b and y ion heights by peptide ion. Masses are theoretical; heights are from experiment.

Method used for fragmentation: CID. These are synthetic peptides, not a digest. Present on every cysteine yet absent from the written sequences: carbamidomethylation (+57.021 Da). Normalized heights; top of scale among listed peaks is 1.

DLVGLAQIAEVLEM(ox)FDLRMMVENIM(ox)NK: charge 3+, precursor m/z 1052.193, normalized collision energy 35
328.187[0.010] b(3); 385.208[0.030] b(4); 408.191[0.020] y(3); 498.292[0.070] b(5); 521.275[0.020] y(4)
569.329[0.060] b(6); 635.318[0.020] y(5); 641.309[0.030] y(10)^2+; 697.388[0.070] b(7); 755.365[0.040] y(12)^2+
764.361[0.090] y(6); 810.472[0.130] b(8); 828.899[0.020] y(13)^2+; 863.429[0.060] y(7); 881.509[0.060] b(9)
902.417[0.080] y(14)^2+; 966.938[0.190] y(15)^2+; 994.470[0.030] y(8); 1010.552[0.040] b(10); 1015.535[0.110] b(18)^2+
1023.480[0.220] y(16)^2+; 1073.014[0.080] y(17)^2+; 1081.055[0.010] b(19)^2+; 1109.620[0.060] b(11); 1125.510[0.030] y(9)
1137.536[0.240] y(18)^2+; 1146.575[0.030] b(20)^2+; 1173.054[0.700] y(19)^2+; 1196.110[0.030] b(21)^2+; 1222.704[0.040] b(12)
1229.596[0.330] y(20)^2+; 1260.631[0.030] b(22)^2+; 1293.625[0.590] y(21)^2+; 1317.652[0.020] b(23)^2+; 1329.144[1.000] y(22)^2+
1351.747[0.020] b(13); 1374.194[0.030] b(24)^2+; 1385.686[0.160] y(23)^2+; 1394.695[0.020] y(11); 1414.197[0.860] y(24)^2+
1447.712[0.030] b(25)^2+; 1463.731[0.120] y(25)^2+; 1498.782[0.010] b(14); 1645.851[0.010] b(15)

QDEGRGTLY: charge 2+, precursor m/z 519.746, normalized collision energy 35
182.081[0.800] y(1); 244.093[0.100] b(2); 295.165[0.400] y(2); 373.135[0.100] b(3); 429.209[1.000] b(8)^2+
666.357[0.300] y(6); 744.327[0.200] b(7); 795.400[0.300] y(7); 857.411[0.300] b(8)

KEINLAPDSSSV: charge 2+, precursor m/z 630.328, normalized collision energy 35
205.118[0.020] y(2); 258.145[0.020] b(2); 371.229[0.050] b(3); 379.182[0.020] y(4); 383.727[0.040] b(7)^2+
441.240[0.010] b(8)^2+; 484.756[0.020] b(9)^2+; 485.272[0.050] b(4); 494.209[0.020] y(5); 528.272[0.030] b(10)^2+
571.788[0.240] b(11)^2+; 591.262[0.970] y(6); 598.356[0.490] b(5); 662.299[0.490] y(7); 669.393[1.000] b(6)
766.446[0.020] b(7); 775.383[0.030] y(8); 881.473[0.030] b(8); 889.426[0.050] y(9); 968.505[0.030] b(9)
1002.510[0.020] y(10); 1055.537[0.070] b(10); 1142.569[0.020] b(11)

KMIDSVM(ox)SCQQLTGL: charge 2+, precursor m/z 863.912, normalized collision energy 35
290.171[0.090] y(3); 373.227[0.080] b(3); 403.255[0.070] y(4); 454.714[0.030] b(8)^2+; 488.254[0.150] b(4)
531.314[0.100] y(5); 534.730[0.020] b(9)^2+; 575.286[0.080] b(5); 598.759[0.030] b(10)^2+; 659.372[0.110] y(6)
662.788[0.170] b(11)^2+; 674.354[0.390] b(6); 719.330[0.430] b(12)^2+; 769.854[1.000] b(13)^2+; 798.365[0.630] b(14)^2+
819.403[0.110] y(7); 821.390[0.480] b(7); 906.435[0.210] y(8); 908.422[0.120] b(8); 1053.470[0.270] y(9)
1068.452[0.210] b(9); 1152.539[0.050] y(10); 1196.511[0.250] b(10); 1239.571[0.090] y(11); 1324.569[0.320] b(11)
1354.598[0.120] y(12); 1437.653[0.340] b(12); 1467.682[0.040] y(13)

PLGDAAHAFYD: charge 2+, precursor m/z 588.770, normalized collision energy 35
211.144[0.140] b(2); 268.166[0.040] b(3); 297.108[0.440] y(2); 331.666[0.120] b(7)^2+; 367.185[0.300] b(8)^2+
383.193[0.230] b(4); 397.677[0.010] y(7)^2+; 440.719[0.720] b(9)^2+; 444.177[0.080] y(3); 454.230[0.040] b(5)
455.190[0.020] y(8)^2+; 483.701[0.010] y(9)^2+; 515.214[0.140] y(4); 522.251[1.000] b(10)^2+; 525.267[0.080] b(6)
540.243[0.020] y(10)^2+; 652.273[0.170] y(5); 662.326[0.320] b(7); 723.310[0.070] y(6); 733.363[0.360] b(8)
794.347[0.190] y(7); 880.431[0.990] b(9); 909.374[0.040] y(8); 966.395[0.820] y(9); 1043.495[0.090] b(10)
1079.479[0.130] y(10)

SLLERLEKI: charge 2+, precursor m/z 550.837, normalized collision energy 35
201.123[0.250] b(2); 260.197[0.239] y(2); 300.179[0.023] b(5)^2+; 314.207[0.080] b(3); 329.716[0.034] y(5)^2+
389.239[0.057] y(3); 394.237[0.068] y(6)^2+; 421.243[0.057] b(7)^2+; 443.250[0.057] b(4); 450.779[0.568] y(7)^2+
485.290[0.682] b(8)^2+; 502.324[0.068] y(4); 507.321[0.307] y(8)^2+; 599.351[0.091] b(5); 658.425[0.170] y(5)
712.435[0.159] b(6); 787.467[0.273] y(6); 841.478[1.000] b(7); 900.551[0.364] y(7); 969.573[0.193] b(8)

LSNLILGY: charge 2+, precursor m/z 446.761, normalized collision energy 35
182.081[0.520] y(1); 201.123[0.270] b(2); 428.250[0.320] b(4); 465.271[0.200] y(4); 692.398[1.000] y(6)
711.440[0.760] b(7)

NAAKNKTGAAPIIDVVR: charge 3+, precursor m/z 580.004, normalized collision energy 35
175.119[0.020] y(1); 186.087[0.060] b(2); 257.124[0.060] b(3); 274.187[0.010] y(2); 301.187[0.010] y(5)^2+
357.729[0.010] y(6)^2+; 364.706[0.020] b(7)^2+; 373.256[0.160] y(3); 385.219[0.020] b(4); 406.255[0.820] y(7)^2+
428.735[0.030] b(9)^2+; 441.774[0.130] y(8)^2+; 464.254[0.120] b(10)^2+; 477.293[0.020] y(9)^2+; 488.283[0.160] y(4)
499.262[0.040] b(5); 512.780[0.050] b(11)^2+; 556.327[0.070] y(11)^2+; 569.322[0.080] b(12)^2+; 601.367[0.410] y(5)
620.375[0.030] y(12)^2+; 625.864[0.020] b(13)^2+; 627.357[0.080] b(6); 677.396[0.160] y(13)^2+; 683.378[0.160] b(14)^2+
714.451[0.160] y(6); 728.405[0.020] b(7); 732.912[0.040] b(15)^2+; 741.444[0.130] y(14)^2+; 776.962[0.340] y(15)^2+
782.446[0.030] b(16)^2+; 785.426[0.010] b(8); 811.504[1.000] y(7); 812.481[0.500] y(16)^2+; 856.464[0.040] b(9)
882.541[0.100] y(8); 927.501[0.260] b(10); 953.578[0.030] y(9); 1010.599[0.060] y(10); 1111.647[0.030] y(11)